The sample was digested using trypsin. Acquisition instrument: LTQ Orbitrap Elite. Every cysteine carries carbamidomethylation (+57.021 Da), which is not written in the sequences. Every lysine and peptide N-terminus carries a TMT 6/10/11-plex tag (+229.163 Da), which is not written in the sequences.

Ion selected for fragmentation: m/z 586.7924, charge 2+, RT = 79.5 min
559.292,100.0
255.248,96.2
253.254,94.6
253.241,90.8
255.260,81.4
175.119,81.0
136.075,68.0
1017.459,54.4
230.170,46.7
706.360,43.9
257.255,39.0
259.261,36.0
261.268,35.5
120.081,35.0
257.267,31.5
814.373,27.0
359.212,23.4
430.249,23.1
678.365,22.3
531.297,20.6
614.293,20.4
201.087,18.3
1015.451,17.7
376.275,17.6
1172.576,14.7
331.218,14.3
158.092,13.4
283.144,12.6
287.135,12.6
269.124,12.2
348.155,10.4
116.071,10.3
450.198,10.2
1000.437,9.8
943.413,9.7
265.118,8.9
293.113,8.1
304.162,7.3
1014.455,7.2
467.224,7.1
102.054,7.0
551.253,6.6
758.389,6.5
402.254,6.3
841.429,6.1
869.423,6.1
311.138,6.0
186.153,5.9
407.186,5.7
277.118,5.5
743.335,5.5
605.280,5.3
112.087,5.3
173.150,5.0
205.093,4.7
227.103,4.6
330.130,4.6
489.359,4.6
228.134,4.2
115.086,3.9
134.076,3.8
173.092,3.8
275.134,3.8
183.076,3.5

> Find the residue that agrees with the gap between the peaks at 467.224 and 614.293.
Taking the difference yields 147.069, in agreement with phenylalanine (F), residue mass 147.068.

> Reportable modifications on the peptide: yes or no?
The answer is no.

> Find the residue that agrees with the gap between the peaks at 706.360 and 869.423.
A residue mass of 163.063, that of tyrosine (Y), matches the observed gap of 163.063.

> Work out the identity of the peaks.
y1+ +R (175.119); y2+ +E (304.162); y3+ +Y (467.224); y4+ +F (614.293); y5+ +E (743.335); y6+ +A (814.373); b1+ +E (359.212); b2+ +A (430.249); b3+ +E (559.292); b4+ +F (706.360); b5+ +Y (869.423); y1-NH3+ (158.092); y2-NH3+ (287.135); y3-NH3+ (450.198); a1+ (331.218); a2+ (402.254); a3+ (531.297); a4+ (678.365); a5+ (841.429); precursor+ (1172.576); AEF internal (348.155); Imm-E (102.054); Imm-R-NH3 (112.087); Imm-F (120.081); Imm-Y (136.075); whole tag (230.170)

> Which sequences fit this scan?
EAEFYER, probability 99%

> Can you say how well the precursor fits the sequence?
m/z calculated: 586.7929. Resulting error: -0.8 ppm.

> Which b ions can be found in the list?
b1, b2, b3, b4 and b5.